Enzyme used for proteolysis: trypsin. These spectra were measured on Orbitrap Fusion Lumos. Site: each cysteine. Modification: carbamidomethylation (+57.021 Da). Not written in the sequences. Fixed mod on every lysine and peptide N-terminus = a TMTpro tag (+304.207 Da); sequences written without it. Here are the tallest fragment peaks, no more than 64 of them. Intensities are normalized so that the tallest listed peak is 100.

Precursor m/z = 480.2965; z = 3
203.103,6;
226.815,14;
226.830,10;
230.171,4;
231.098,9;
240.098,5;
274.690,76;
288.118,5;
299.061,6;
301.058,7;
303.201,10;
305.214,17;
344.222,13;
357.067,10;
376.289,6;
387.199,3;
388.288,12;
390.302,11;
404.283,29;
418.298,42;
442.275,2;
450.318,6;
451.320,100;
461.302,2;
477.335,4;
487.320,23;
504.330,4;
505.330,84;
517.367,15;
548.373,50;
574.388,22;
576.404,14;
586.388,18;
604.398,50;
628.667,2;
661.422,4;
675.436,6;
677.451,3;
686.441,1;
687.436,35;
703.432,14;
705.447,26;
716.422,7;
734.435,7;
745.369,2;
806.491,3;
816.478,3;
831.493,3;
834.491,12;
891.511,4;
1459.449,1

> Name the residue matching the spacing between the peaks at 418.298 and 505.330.
A difference of 87.032 is observed; it matches serine (S), residue mass 87.032.

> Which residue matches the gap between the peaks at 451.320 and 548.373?
The step is 97.053; proline (P) has residue mass 97.053 and matches it.

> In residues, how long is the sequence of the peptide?
8 residues.

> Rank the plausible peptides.
#1 ISVTEGPK (near certain, 99%)

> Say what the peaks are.
internal-TE-CO 203.103; internal-TE 231.098; y2 2+ 274.690; internal-TEG 288.118; y3 2+ 303.201; tag ion 305.214; a1 390.302; b1 418.298; y1 451.320; a2 477.335; b2-H2O 487.320; b2 505.330; y2 548.373; a3 576.404; b3-H2O 586.388; b3 604.398; a4 677.451; b4-H2O 687.436; b4 705.447; y4-H2O 716.422; y4 734.435; a5 806.491; b5-H2O 816.478; b5 834.491; b6 891.511